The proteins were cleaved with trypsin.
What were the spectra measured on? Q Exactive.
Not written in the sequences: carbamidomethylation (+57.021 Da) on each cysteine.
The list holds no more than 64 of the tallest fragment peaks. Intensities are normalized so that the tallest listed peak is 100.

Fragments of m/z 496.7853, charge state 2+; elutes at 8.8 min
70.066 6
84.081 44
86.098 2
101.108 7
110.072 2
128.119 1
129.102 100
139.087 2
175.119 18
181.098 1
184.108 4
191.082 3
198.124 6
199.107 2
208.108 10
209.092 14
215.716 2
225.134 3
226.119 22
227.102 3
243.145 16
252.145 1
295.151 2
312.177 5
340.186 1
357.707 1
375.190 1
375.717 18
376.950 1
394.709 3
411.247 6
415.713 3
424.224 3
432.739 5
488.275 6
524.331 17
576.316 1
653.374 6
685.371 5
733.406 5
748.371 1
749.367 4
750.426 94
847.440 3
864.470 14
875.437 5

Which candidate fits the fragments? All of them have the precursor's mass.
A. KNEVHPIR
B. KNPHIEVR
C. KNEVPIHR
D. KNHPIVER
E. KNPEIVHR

Chosen: E (KNPEIVHR). Matches among the b and y ions: 6 for A, 7 for B, 7 for C, 6 for D and 10 for E.

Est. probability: 0.99
Annotated peaks:
750.426	y6
84.081	K-NH3 immonium
226.119	b2-NH3
375.717	y6^2
175.119	y1
524.331	y4
243.145	b2
209.092	internal PE-H2O
864.470	y7
101.108	a1
411.247	y3
488.275	precursor-NH3^2
70.066	P immonium
653.374	y5
733.406	y6-NH3
312.177	y2
432.739	y7^2
225.134	b2-H2O
424.224	y7-NH3^2
847.440	y7-NH3
227.102	internal PE
199.107	internal PE-CO
295.151	y2-NH3
110.072	H immonium
86.098	L/I immonium
576.316	internal PEIVH
340.186	internal PEI